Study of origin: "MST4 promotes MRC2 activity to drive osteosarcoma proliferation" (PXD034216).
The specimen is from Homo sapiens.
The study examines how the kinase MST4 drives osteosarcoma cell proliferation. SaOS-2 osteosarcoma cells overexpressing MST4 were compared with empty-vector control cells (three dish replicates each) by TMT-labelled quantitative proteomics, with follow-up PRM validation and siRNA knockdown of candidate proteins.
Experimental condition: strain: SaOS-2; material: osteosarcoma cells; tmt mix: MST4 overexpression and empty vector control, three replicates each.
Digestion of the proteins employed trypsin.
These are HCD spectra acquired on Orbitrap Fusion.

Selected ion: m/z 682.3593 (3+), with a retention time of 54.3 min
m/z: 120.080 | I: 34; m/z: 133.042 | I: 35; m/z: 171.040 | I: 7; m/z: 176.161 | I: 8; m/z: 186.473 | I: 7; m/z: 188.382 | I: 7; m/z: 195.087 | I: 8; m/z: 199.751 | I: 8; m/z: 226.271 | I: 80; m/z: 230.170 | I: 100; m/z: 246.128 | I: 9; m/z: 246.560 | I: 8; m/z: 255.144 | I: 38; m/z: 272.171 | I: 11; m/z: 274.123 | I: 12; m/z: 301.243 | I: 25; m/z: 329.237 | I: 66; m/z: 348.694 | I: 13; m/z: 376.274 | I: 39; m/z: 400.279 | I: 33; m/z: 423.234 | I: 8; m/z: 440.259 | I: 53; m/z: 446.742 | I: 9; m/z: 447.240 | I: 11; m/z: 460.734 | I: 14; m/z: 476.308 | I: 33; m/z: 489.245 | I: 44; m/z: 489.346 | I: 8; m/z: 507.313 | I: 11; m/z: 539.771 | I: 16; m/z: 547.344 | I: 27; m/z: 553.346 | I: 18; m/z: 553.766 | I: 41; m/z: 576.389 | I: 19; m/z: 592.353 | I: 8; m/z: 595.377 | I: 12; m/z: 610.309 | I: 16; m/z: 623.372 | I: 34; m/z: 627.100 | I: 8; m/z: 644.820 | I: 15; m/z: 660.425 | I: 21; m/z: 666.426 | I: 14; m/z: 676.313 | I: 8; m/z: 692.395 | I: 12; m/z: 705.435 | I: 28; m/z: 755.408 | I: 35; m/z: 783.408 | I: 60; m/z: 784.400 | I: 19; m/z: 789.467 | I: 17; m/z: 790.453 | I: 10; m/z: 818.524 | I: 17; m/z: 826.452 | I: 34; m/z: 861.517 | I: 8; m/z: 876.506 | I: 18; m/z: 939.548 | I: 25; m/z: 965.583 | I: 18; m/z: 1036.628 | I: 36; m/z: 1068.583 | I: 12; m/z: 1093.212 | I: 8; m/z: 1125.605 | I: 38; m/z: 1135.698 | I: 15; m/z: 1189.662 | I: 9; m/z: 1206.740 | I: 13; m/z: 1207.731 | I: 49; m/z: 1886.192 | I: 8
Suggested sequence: (+229.16)-VFFC(+57.02)HGELC(+57.02)IIPAPR - almost certain, 99%
Modifications: a TMT 6/10/11-plex tag on the N-terminus, carbamidomethylation on C4 and carbamidomethylation on C9
Chemical formula: C91[13C]4H146N23[15N]O22S2
Error: -1.4 ppm
Matched intensity: 56%
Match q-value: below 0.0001
Organism: Homo sapiens
Observed mass: 2044.056 Da
Residues the ladder does not order: P12-A13, P14-R15
Assigned peaks: 120.080 immonium F, 133.042 immonium C(cam), 195.087 int HG, 230.170 intact tag, 246.128 int LC(+57.02)-CO, 255.144 y2-NH3, 272.171 y2, 274.123 int LC(+57.02), 301.243 a1, 329.237 b1, 423.234 y4-NH3, 440.259 y4, 460.734 b5^2, 476.308 b2, 489.245 b6^2, 553.346 y5, 553.766 b7^2, 595.377 a3, 610.309 b8^2, 623.372 b3, 666.426 y6, 755.408 a4, 783.408 b4, 826.452 y7, 939.548 y8, 1068.583 y9, 1125.605 y10